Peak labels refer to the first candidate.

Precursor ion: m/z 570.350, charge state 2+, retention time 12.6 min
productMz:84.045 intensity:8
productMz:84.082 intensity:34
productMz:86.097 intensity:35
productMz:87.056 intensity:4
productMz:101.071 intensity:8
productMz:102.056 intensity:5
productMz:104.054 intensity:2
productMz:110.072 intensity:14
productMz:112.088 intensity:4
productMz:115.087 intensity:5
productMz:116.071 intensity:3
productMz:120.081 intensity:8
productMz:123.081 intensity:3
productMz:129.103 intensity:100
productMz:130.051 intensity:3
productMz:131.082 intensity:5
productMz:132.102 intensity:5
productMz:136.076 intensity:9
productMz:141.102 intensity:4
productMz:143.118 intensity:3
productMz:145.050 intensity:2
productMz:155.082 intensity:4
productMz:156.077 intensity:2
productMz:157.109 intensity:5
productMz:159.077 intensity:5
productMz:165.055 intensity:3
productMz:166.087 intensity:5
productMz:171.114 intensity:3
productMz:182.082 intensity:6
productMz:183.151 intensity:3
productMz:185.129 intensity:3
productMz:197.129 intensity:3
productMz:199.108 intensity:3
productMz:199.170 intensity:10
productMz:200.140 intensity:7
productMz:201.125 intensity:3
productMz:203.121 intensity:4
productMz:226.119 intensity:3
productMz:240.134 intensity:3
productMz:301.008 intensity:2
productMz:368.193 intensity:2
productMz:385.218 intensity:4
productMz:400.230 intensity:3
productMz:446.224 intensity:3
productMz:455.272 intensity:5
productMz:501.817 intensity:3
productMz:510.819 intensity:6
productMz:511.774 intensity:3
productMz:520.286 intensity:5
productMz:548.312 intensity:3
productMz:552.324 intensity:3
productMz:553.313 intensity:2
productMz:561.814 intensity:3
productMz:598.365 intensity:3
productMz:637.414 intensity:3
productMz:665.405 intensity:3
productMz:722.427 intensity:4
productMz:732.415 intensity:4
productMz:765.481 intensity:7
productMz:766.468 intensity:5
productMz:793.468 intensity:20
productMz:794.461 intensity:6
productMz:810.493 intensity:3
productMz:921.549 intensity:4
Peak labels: 455.272 b4, 552.324 b5, 665.405 b6, 722.427 b7, 793.468 b8, 921.549 b9, 510.819 b10++, 102.056 y1-H2O, 201.125 y2-H2O, 501.817 b10-H2O++, 637.414 a6, 84.045 immonium Q-NH3, 84.082 immonium K-NH3, 86.097 immonium L/I, 101.071 immonium Q, 112.088 immonium R-NH3
Best hit: RQGLPIGAKVT
Match probability: 99%
PTMs: none
Chemical formula: C50H90N16O14
Monoisotopic mass: 1138.6822 Da
Share of listed intensity explained: 33%
Bonds covered: 7 of 10
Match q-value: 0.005
Taxon: Nitrospira moscoviensis
Residues the ladder does not order: R1-L4

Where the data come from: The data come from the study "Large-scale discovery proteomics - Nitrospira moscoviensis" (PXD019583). The sample was obtained from Nitrospira moscoviensis. Sample details: strain: M-1; genome: NZ_CP011801.1; material: cells; medium: NOB mineral salts medium with nitrite; setting: membrane bioreactor, steady state; extract: membrane protein fraction (DDM solubilised). The digest was prepared with chymotrypsin. MS instrument: Q Exactive.